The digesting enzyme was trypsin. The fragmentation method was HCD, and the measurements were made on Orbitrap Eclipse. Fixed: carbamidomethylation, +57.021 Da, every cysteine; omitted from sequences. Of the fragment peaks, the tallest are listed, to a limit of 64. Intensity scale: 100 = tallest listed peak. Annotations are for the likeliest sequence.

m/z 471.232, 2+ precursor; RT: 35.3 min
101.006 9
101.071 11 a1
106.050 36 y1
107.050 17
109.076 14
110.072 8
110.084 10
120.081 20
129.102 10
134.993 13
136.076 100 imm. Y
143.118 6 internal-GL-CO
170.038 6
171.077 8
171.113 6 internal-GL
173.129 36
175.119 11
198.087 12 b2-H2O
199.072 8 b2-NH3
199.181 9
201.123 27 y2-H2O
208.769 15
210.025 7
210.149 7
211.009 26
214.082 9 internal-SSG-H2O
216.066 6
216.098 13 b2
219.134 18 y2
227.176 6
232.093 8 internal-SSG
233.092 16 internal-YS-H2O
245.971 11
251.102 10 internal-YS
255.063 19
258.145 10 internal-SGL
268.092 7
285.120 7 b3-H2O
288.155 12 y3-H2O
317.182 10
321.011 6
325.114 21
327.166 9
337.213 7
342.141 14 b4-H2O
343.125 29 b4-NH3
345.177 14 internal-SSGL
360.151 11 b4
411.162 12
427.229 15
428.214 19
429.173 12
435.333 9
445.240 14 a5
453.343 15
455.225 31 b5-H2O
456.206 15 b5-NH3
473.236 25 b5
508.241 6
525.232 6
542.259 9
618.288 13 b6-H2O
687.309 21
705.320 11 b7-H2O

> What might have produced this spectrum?
QSSGLYSLS [confident]